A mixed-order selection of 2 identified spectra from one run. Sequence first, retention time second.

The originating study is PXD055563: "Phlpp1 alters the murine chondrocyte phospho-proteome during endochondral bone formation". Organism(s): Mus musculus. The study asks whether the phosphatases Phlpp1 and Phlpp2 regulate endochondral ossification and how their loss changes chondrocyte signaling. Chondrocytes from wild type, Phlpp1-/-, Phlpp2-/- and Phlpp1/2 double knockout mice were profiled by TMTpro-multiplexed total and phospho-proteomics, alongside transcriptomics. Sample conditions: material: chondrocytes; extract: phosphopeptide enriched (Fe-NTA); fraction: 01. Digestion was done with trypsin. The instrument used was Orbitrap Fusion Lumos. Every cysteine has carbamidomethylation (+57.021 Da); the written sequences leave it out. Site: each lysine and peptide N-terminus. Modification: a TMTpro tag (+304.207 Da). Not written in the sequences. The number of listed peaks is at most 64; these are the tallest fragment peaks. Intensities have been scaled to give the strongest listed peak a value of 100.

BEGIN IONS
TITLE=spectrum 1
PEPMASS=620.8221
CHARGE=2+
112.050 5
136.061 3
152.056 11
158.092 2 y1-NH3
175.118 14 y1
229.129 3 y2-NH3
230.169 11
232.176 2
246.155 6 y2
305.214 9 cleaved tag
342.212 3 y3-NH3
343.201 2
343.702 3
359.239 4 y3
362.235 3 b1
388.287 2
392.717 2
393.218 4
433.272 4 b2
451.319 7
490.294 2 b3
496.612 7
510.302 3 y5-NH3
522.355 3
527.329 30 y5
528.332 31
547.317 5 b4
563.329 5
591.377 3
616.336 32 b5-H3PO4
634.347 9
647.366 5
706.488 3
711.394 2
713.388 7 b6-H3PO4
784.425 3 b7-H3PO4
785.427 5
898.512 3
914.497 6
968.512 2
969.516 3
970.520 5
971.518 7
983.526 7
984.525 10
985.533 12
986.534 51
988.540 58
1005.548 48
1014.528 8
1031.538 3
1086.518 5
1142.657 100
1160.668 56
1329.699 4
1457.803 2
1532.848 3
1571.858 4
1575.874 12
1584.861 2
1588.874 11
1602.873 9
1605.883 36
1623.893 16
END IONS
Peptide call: GAGGS(ph)PALAR
Match probability: 99%
RT (min): 41.4

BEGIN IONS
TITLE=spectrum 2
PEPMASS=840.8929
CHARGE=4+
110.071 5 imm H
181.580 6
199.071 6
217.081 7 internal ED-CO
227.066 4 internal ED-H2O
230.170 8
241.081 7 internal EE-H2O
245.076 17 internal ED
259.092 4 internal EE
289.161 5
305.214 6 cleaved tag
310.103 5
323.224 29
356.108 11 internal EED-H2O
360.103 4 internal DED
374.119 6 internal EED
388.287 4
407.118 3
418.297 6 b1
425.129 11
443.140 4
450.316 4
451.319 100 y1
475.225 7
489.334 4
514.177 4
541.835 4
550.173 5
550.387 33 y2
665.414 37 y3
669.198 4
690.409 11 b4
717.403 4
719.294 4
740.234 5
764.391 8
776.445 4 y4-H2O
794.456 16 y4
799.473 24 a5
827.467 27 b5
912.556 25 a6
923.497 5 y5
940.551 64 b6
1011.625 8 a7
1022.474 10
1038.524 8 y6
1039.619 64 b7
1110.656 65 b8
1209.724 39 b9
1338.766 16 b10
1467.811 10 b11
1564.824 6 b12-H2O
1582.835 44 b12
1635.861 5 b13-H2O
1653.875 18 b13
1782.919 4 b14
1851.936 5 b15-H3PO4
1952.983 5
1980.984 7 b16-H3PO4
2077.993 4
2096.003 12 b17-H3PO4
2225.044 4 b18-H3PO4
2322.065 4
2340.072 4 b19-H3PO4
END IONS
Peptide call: ISGQHLVAVEEDAES(ph)EDEDEEDVK
Match probability: 99%
RT (min): 67.7